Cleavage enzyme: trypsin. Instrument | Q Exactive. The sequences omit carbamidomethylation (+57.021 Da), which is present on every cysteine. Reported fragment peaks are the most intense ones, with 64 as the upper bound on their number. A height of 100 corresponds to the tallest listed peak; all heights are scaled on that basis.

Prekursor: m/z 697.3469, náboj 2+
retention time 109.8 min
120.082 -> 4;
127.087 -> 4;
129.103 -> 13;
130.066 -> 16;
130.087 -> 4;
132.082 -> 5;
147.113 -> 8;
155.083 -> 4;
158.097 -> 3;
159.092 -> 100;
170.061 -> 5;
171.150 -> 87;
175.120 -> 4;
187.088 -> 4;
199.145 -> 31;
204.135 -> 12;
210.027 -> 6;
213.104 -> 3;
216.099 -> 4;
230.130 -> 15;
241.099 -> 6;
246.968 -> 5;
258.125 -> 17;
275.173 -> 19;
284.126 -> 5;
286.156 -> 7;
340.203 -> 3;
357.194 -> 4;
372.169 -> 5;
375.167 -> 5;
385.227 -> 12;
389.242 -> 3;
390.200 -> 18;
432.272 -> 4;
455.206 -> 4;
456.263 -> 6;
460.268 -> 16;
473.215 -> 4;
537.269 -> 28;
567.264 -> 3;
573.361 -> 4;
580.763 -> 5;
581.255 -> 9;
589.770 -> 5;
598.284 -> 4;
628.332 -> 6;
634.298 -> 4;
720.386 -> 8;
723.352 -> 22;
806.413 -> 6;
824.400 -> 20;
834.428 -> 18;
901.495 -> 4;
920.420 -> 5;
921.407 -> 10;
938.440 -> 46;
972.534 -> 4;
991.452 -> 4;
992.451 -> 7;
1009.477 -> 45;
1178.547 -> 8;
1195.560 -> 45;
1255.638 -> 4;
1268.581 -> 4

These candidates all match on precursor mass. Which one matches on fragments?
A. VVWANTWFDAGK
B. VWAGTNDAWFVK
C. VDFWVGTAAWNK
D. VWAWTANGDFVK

A (VVWANTWFDAGK). Count the b and y ions that match: 14 for A, 3 for B, 1 for C and 3 for D.

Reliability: 99%
Peaks accounted for:
147.113,y1
204.135,y2
275.173,y3
390.200,y4
537.269,y5
723.352,y6
824.400,y7
938.440,y8
1009.477,y9
1195.560,y10
598.284,y10(2+)
199.145,b2
385.227,b3
456.263,b4
129.103,y1-H2O
130.087,y1-NH3
921.407,y8-NH3
992.451,y9-NH3
589.770,y10-NH3(2+)
171.150,a2
216.099,internal-NT
230.130,internal-WA-CO
258.125,internal-WA
286.156,internal-VW
357.194,internal-VWA
372.169,internal-WAN
473.215,internal-WANT
120.082,imm. F
159.092,imm. W